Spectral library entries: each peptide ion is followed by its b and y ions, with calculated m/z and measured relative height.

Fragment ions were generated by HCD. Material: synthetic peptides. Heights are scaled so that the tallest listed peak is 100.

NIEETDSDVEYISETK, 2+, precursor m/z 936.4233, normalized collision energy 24
[228.134,100] "b2"
[248.160,23] "y2"
[357.177,54] "b3"
[464.235,97] "y4"
[486.219,42] "b4"
[577.319,22] "y5"
[740.383,90] "y6"
[869.425,36] "y7"
[879.402,13] "y15++"
[968.494,16] "y8"
[1083.520,23] "y9"
[1170.552,30] "y10"
[1285.579,36] "y11"
[1386.627,75] "y12"
[1515.670,48] "y13"
[1644.712,62] "y14"

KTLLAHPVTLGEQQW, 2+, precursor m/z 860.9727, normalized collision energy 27
[205.097,21] "y1"
[230.150,5] "b2"
[333.156,34] "y2"
[343.234,5] "b3"
[456.318,8] "b4"
[461.214,10] "y3"
[481.295,2] "b9++"
[527.355,18] "b5"
[537.837,3] "b10++"
[566.348,4] "b11++"
[590.257,1] "y4"
[630.869,20] "b12++"
[647.278,8] "y5"
[664.414,97] "b6"
[694.898,55] "b13++"
[758.928,100] "b14++"
[760.362,7] "y6"
[761.467,2] "b7"
[860.535,30] "b8"
[961.583,14] "b9"
[1057.531,30] "y9"
[1074.667,29] "b10"
[1131.688,12] "b11"
[1194.590,8] "y10"
[1260.731,32] "b12"
[1265.627,6] "y11"
[1378.711,2] "y12"
[1388.790,29] "b13"
[1491.795,2] "y13"
[1516.848,2] "b14"

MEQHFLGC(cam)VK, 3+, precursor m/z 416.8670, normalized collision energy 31
[147.113,34] "y1"
[246.181,22] "y2"
[261.090,9] "b2"
[263.608,2] "b4++"
[288.662,1] "y5++"
[337.142,1] "b5++"
[389.149,4] "b3"
[406.212,11] "y3"
[430.726,72] "y7++"
[463.233,100] "y4"
[494.755,2] "y8++"
[526.208,10] "b4"
[559.277,18] "y9++"
[576.317,85] "y5"
[673.276,4] "b5"
[723.386,81] "y6"
[786.360,1] "b6"
[860.445,32] "y7"

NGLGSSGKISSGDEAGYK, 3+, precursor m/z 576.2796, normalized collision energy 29
[147.113,33] "y1"
[172.072,17] "b2"
[285.156,21] "b3"
[523.267,8] "b12++"
[567.277,59] "y5"
[649.815,17] "y13++"
[682.304,8] "y6"
[693.331,21] "y14++"
[721.842,100] "y15++"
[739.326,13] "y7"
[778.384,16] "y16++"
[806.894,18] "y17++"
[826.358,13] "y8"
[913.390,21] "y9"
[1026.474,17] "y10"